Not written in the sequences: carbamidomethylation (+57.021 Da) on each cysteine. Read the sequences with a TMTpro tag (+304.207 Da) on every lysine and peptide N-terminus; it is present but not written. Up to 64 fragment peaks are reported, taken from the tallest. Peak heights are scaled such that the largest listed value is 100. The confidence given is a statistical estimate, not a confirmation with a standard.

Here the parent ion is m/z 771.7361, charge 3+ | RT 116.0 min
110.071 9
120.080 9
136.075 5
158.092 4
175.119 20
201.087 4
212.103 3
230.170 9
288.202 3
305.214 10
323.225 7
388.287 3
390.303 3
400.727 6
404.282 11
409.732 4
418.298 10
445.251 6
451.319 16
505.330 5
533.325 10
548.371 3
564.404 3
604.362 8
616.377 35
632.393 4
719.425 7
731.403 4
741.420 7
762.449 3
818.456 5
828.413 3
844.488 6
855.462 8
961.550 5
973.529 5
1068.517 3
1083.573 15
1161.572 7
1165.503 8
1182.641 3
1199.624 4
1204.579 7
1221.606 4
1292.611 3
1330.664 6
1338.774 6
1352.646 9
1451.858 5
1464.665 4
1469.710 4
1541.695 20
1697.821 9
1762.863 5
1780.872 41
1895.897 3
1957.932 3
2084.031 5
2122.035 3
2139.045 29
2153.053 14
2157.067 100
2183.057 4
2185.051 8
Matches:
- LDVSIEMPEELDISQLR with a sodium ion in place of a proton (+21.982 Da); the site is not settled | 90%
From protein: Ubiquitin carboxyl-terminal hydrolase 5 (Usp5, P56399)
Protein positions: 587-603
Species: Mus musculus
Precursor neutral mass: 2312.186 Da
What each peak is: 158.09 = y1-NH3, 175.12 = y1, 288.20 = y2, 305.21 = intact tag, 390.30 = a1, 418.30 = b1, 505.33 = a2, 533.33 = b2, 616.38 = y5, 632.39 = b3, 719.43 = b4, 731.40 = y6, 844.49 = y7, 973.53 = y8, 1199.62 = y10, 1330.66 = y11, 1464.67 = y12-NH3, 1469.71 = b10, 1697.82 = b12, 1762.86 = y15-H2O, 1780.87 = y15, 1895.90 = y16, 2122.04 = b16-NH3

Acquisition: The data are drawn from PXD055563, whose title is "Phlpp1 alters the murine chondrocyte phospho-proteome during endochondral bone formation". Organism(s): Mus musculus. Recorded for this sample: material: chondrocytes; extract: total protein (unenriched); fraction: 10. The digestion used trypsin. Acquired on Orbitrap Fusion Lumos.